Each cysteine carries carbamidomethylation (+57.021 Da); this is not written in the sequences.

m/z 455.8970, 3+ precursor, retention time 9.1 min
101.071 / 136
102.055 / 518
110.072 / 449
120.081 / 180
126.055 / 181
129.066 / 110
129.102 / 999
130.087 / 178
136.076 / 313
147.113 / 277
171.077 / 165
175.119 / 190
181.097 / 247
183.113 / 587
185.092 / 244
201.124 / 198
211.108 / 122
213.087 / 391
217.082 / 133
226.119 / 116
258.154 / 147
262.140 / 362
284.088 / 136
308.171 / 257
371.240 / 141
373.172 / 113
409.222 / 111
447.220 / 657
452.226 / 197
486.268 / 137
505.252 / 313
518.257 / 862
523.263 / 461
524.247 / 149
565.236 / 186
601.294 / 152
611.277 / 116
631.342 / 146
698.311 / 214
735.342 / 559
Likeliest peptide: AVHGSAPDIAGQDK
ID confidence: near certain, 99%
Other possibilities: nothing close
PTMs: none
Molecular formula: C57H92N18O21
Calculated monoisotopic mass: 1364.6684 Da
Observed mass: 1364.669 Da
Termini: one end was not made by the enzyme
Residues whose order the peaks leave open: A1-H3, G4-S5, P7-D8, G11-Q12
Peak assignments:
101.071,Imm-Q
110.072,Imm-H
129.066,AG internal
129.102,y1-18
130.087,y1-17
147.113,y1
185.092,PD-28 internal
213.087,PD internal
262.140,y2
308.171,b3
373.172,y3-17
447.220,y4
452.226,b5
505.252,b6-18
518.257,y5
523.263,b6
631.342,y6
735.342,b8

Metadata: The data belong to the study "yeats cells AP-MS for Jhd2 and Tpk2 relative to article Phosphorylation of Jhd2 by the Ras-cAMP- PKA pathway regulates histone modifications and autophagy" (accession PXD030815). The sample was obtained from Saccharomyces cerevisiae. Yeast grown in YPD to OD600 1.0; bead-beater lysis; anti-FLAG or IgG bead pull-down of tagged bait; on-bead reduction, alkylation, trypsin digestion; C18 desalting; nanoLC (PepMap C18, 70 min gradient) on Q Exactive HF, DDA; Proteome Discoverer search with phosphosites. The sample: material: affinity-purified protein complexes from cell lysate; medium: YPD rich medium; time: grown to OD600 1.0; extract: anti-FLAG or IgG bead affinity purification, on-bead trypsin digest. Enzyme: trypsin. Instrument: Q Exactive HF (fragmentation by HCD).